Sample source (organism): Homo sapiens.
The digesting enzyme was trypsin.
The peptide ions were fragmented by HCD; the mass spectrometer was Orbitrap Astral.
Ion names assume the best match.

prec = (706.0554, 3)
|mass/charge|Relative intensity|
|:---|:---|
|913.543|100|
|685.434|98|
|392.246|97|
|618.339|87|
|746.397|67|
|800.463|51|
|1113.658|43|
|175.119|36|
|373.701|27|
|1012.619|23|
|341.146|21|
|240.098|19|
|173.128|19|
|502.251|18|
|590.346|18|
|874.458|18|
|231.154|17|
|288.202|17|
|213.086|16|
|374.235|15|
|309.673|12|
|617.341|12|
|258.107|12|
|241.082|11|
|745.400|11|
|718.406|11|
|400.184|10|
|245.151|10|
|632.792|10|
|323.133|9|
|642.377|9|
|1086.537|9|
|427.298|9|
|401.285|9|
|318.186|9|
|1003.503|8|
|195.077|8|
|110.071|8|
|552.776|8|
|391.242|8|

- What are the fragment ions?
  175.12 y1 +R, 288.20 y2 +I, 401.29 y3 +I, 685.43 y6 +GNL, 800.46 y7 +D, 913.54 y8 +L, 1012.62 y9 +V, 1113.66 y10 +T, 392.25 b1 +[+304.2071]-S, 618.34 b3 +PE, 746.40 b4 +Q, 874.46 b5 +Q, 1003.50 b6 +E, 1086.54 b7-H2O, 590.35 a3, 718.41 a4, 240.10 internal EQ-H2O, 258.11 internal EQ, 400.18 internal LDGN

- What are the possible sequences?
  1. [+304.2071]-SPEQQETVLDGNLIIR	secure